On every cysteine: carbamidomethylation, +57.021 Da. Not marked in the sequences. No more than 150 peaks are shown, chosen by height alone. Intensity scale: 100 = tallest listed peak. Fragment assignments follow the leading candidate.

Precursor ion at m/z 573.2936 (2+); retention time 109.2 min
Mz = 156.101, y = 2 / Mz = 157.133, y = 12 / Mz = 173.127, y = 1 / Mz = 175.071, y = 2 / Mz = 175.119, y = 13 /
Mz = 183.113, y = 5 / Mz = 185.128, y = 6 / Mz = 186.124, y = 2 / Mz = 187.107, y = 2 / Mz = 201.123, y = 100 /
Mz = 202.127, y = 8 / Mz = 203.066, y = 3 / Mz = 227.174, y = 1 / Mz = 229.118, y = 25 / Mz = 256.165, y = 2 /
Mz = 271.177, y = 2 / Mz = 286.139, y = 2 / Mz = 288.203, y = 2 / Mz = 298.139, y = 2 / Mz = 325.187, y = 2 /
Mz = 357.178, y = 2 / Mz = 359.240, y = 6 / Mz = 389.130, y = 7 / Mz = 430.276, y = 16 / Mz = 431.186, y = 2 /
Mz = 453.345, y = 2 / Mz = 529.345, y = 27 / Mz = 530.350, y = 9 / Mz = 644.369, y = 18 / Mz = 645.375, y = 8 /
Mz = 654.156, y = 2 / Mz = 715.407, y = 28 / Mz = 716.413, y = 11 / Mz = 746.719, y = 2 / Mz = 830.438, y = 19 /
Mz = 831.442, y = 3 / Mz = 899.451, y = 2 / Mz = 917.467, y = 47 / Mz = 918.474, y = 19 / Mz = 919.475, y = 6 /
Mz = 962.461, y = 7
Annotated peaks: y1 175.119 | y2 288.203 | y3 359.240 | y4 430.276 | y5 529.345 | y6 644.369 | y7 715.407 | y8 830.438 | y9 917.467 | b2 229.118 | y2-NH3 271.177 | y9-H2O 899.451 | b3-H2O 298.139 | a2 201.123 | int(AI-CO) 157.133 | int(SD-CO) 175.071 | int(AI) 185.128 | int(SD) 203.066 | int(AAI) 256.165 | int(ADV) 286.139 | int(ADVA) 357.178 | int(SDAD) 389.130 | a2 M+1 202.127 | y5 M+1 530.350 | y6 M+1 645.375 | y7 M+1 716.413 | y8 M+1 831.442 | y9 M+1 918.474 | y9 M+2 919.475
Best hit: DLSDADVAAIR, 75% / DLSDADVAALR, 25%
Leucine and isoleucine cannot be told apart here.
Precursor neutral mass: 1144.573 Da

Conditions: Experimental condition: organism: Trichodesmium; material: colonies of mixed morphology; setting: open ocean surface, subtropical Atlantic; extract: SDS protein extract, tryptic digest. enzyme=trypsin. Instrument of acquisition: Q Exactive HF.